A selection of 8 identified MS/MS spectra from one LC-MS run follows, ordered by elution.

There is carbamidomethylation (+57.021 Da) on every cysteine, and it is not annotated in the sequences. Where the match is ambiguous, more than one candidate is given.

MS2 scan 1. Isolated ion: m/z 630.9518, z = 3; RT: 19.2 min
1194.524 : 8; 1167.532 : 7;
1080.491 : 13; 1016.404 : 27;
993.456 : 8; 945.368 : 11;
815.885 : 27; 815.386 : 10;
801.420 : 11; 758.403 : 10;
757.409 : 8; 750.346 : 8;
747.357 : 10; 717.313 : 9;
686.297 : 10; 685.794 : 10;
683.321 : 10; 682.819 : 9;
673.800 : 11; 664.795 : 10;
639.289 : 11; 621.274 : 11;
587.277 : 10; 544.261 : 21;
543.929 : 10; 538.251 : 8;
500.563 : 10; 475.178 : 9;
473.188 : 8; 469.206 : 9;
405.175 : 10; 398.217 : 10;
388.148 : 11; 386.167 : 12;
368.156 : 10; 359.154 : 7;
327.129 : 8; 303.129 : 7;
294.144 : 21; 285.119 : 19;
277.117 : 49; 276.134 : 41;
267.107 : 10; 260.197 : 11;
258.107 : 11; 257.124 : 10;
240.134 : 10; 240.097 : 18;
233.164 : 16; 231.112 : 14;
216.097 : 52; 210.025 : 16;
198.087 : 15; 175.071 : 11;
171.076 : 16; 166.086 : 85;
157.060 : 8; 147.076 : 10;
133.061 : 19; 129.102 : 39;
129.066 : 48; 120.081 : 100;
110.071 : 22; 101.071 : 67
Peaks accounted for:
166.086 y1 +F
294.144 y2 +Q
129.066 b2 +GA
216.097 b3 +S
303.129 b4 +S
993.456 b11
1080.491 b12 +S
276.134 y2-H2O
277.117 y2-NH3
405.175 y3-NH3
198.087 b3-H2O
285.119 b4-H2O
386.167 b5-H2O
639.289 b14-H2O 2+
101.071 a2
147.076 internal SS-CO
157.060 internal SS-H2O
175.071 internal SS
257.124 internal QQ
120.081 immonium F
Suggested sequence: GASSTTSTGRSSQSSSQQF
Reliability: strong
Error: -0.8 ppm | Protein's organism: Homo sapiens

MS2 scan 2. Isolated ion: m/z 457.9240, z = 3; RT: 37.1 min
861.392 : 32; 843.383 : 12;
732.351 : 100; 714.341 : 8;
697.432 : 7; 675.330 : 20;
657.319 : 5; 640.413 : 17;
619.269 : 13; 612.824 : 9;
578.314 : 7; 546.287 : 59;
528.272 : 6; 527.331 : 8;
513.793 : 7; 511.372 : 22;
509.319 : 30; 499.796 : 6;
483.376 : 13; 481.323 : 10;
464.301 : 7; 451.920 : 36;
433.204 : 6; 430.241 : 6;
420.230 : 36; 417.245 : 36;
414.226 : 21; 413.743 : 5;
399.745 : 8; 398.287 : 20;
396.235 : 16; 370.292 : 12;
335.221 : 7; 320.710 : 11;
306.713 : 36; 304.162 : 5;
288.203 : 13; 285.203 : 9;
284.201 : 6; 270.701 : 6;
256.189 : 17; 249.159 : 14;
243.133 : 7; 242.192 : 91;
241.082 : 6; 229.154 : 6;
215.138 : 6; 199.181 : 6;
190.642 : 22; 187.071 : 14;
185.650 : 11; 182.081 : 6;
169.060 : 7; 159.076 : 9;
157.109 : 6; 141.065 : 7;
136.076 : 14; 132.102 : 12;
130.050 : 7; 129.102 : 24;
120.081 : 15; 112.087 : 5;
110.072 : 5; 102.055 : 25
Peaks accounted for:
132.102 y1 +L
288.203 y2 +R
417.245 y3 +E
546.287 y4 +E
675.330 y5 +E
732.351 y6 +G
861.392 y7 +E
285.203 b2 +RK
398.287 b3 +L
511.372 b4 +L
256.189 b4 2+
640.413 b5 +E
320.710 b5 2+
697.432 b6 +G
413.743 b7 2+ +E
528.272 y4-H2O
657.319 y5-H2O
714.341 y6-H2O
843.383 y7-H2O
190.642 b3-H2O 2+
370.292 a3
483.376 a4
451.920 p-H2O 3+
159.076 internal EG-CO
169.060 internal EG-H2O
187.071 internal EG
215.138 internal LE-CO
243.133 internal LE
102.055 immonium E
112.087 immonium R-NH3
Suggested sequence: RKLLEGEEERL
Reliability: very strong
Error: -1.2 ppm

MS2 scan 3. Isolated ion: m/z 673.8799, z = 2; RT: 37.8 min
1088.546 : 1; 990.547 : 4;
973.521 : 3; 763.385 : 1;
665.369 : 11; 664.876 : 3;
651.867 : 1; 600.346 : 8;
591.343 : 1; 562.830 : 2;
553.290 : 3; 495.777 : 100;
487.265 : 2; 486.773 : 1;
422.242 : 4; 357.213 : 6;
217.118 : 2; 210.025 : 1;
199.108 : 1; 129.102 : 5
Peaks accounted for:
990.547 y9
495.777 y9 2+
553.290 y10 2+ +D
357.213 b3 +KLD
562.830 b10 2+
591.343 b11 2+ +G
763.385 y7-NH3
973.521 y9-NH3
486.773 y9-H2O 2+
487.265 y9-NH3 2+
1088.546 y10-NH3
664.876 p-H2O 2+
665.369 p-NH3 2+
Suggested sequence: KLDPITGRSRGF
Reliability: strong
Error: -1.0 ppm | Protein's organism: Homo sapiens

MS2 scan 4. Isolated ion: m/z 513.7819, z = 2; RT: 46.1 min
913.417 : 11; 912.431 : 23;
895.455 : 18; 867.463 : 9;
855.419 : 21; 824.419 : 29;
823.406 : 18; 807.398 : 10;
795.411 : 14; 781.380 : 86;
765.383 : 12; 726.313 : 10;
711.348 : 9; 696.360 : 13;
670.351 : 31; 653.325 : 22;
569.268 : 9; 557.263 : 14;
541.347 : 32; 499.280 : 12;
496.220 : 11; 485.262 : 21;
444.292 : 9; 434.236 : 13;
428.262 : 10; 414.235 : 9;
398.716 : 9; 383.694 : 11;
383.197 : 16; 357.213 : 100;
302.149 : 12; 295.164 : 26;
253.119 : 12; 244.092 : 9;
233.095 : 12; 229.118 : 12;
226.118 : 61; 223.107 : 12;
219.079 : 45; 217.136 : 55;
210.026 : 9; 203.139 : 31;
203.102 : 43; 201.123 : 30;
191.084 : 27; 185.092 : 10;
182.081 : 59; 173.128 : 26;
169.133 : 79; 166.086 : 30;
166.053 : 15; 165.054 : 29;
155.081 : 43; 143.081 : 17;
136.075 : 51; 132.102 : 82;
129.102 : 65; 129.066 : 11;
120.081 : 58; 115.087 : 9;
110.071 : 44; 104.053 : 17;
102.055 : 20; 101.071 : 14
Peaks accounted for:
132.102 y1 +L
203.139 y2 +A
357.213 y4 +PG
557.263 b5
670.351 b6 +L
824.419 b8 +PG
895.455 b9 +A
696.360 y7-NH3
653.325 b6-NH3
807.398 b8-NH3
867.463 a9
226.118 internal PGA
101.071 immonium Q
Suggested sequence: ANKQDLPGAL
Reliability: strong
Error: -1.3 ppm | Protein's organism: Homo sapiens

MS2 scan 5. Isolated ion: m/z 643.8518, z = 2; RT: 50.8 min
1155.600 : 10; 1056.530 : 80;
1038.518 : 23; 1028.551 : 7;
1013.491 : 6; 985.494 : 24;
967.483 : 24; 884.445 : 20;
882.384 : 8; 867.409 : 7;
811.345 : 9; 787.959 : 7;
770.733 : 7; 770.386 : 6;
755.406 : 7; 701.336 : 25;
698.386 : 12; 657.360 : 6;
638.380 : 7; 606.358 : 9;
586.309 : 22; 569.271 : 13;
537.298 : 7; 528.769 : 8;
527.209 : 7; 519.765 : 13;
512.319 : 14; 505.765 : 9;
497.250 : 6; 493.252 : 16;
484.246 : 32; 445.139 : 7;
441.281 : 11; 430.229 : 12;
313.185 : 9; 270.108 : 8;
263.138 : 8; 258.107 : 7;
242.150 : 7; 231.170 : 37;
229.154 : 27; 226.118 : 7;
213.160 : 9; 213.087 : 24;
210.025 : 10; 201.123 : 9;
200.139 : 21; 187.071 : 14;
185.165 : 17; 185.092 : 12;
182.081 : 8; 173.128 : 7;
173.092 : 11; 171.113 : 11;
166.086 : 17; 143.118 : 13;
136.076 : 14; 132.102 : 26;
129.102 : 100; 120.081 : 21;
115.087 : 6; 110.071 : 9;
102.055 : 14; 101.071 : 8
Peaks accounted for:
132.102 y1 +L
231.170 y2 +V
200.139 b2 +AK
441.281 b4 +IQ
512.319 b5 +A
698.386 b7 +GE
755.406 b8 +G
884.445 b9 +E
985.494 b10 +T
493.252 b10 2+
1056.530 b11 +A
528.769 b11 2+
1155.600 b12 +V
213.160 y2-H2O
967.483 b10-H2O
484.246 b10-H2O 2+
1038.518 b11-H2O
519.765 b11-H2O 2+
258.107 internal AGE
313.185 internal IQA
101.071 immonium Q
102.055 immonium E
Suggested sequence: AKIQAGEGETAVL
Reliability: very strong
Error: +1.0 ppm | Protein's organism: Homo sapiens

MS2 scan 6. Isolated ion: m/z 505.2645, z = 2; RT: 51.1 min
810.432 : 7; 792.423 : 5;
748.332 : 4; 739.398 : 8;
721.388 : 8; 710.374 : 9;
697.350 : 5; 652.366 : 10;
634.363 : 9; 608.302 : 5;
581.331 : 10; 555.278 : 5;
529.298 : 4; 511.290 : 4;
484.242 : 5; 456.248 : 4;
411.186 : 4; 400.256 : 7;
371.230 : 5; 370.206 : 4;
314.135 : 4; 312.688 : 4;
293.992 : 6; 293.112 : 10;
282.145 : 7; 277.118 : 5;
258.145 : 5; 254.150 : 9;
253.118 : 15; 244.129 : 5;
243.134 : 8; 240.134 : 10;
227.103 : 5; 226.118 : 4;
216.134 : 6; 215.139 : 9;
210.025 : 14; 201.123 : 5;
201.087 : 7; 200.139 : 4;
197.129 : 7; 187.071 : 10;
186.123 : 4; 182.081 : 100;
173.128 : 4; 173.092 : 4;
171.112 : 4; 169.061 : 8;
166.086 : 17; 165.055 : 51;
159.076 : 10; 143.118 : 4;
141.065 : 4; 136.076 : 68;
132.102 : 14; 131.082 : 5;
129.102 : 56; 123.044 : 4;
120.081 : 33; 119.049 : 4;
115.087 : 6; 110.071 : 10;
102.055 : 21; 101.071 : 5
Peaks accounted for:
182.081 y1 +Y
253.118 y2 +A
581.331 y5 +KIS
710.374 y6 +E
187.071 b2 +EG
169.061 b2-H2O
282.145 b3-H2O
411.186 b4-H2O
652.366 b6-H2O
739.398 b7-H2O
370.206 b7-H2O 2+
810.432 b8-H2O
102.055 a1
159.076 a2
143.118 internal GL-CO
171.112 internal GL
173.128 internal IS-CO
201.123 internal IS
215.139 internal LE-CO
240.134 internal EK-H2O
243.134 internal LE
258.145 internal EK
371.230 internal LEK
400.256 internal KISA
136.076 immonium Y
Suggested sequence: EGLEKISAY
Reliability: very strong
Error: +1.7 ppm

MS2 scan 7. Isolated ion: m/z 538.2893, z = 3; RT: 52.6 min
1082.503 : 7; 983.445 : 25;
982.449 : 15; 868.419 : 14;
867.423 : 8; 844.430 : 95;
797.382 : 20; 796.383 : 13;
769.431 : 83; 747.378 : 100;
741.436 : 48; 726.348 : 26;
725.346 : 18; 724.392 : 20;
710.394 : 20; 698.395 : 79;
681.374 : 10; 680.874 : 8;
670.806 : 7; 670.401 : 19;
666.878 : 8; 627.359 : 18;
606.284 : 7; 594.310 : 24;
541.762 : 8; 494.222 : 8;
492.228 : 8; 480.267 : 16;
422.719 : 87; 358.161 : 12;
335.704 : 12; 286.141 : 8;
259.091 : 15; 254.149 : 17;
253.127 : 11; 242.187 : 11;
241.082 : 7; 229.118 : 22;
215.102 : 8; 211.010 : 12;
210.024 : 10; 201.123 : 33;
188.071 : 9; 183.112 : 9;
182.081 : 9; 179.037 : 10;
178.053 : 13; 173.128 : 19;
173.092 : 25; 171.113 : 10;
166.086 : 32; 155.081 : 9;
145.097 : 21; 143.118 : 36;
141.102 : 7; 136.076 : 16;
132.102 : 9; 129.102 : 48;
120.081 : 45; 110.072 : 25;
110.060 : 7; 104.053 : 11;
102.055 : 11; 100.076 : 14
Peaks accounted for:
166.086 y1 +F
494.222 y5
747.378 y7 +PR
844.430 y8 +P
422.719 y8 2+
627.359 b6
698.395 b7 +A
769.431 b8 +A
680.874 b14 2+
724.392 b15 2+ +S
670.401 a7
741.436 a8
155.081 internal PG
120.081 immonium F
681.374 b14 2+ isotope
Suggested sequence: NLRVSGAAPPRPGSSF
Reliability: strong
Error: -1.3 ppm | Protein's organism: Homo sapiens

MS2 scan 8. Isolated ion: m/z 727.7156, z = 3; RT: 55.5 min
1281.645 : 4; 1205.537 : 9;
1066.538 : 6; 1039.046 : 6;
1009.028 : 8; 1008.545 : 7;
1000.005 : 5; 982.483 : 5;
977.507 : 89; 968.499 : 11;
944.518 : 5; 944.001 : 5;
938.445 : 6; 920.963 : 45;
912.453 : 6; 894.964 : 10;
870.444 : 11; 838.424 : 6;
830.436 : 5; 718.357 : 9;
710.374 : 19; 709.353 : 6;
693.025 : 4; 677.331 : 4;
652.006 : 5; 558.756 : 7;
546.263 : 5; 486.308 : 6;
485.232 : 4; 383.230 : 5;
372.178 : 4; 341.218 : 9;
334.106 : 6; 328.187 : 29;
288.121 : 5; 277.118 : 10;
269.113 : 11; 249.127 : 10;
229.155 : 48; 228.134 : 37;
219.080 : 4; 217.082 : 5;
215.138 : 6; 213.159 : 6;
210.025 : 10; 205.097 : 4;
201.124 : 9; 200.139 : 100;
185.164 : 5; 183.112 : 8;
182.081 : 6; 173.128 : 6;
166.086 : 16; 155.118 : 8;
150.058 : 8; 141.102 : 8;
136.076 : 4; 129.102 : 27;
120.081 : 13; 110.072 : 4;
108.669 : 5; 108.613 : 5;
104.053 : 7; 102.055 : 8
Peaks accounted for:
166.086 y1 +F
938.445 y8
1066.538 y9 +K
1281.645 y11 +SK
870.444 y15 2+
920.963 y16 2+ +T
977.507 y17 2+ +L
652.006 y17 3+
228.134 b2 +NI
341.218 b3 +L
944.001 b17 2+
1008.545 b18 2+ +E
277.118 y2-H2O
912.453 y16-NH3 2+
968.499 y17-H2O 2+
1000.005 b18-NH3 2+
200.139 a2
215.138 internal LT
217.082 internal SE
102.055 immonium E
104.053 immonium M
120.081 immonium F
Suggested sequence: NILTNSEKSKKAREGVMEF
Reliability: strong
Error: -0.4 ppm | Protein's organism: Homo sapiens

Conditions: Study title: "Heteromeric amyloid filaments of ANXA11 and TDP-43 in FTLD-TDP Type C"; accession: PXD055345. The sample was prepared from Homo sapiens. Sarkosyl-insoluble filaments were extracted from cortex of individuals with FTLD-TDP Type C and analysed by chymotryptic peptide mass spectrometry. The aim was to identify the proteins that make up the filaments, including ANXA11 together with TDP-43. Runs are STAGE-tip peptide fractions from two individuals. Conditions of this sample: material: prefrontal cortex, sarkosyl-insoluble filament extract; clinical group: FTLD-TDP type C; extract: sarkosyl-insoluble, chymotrypsin digest; fraction: 1. The protease used was chymotrypsin. Acquisition: HCD on Q Exactive Plus.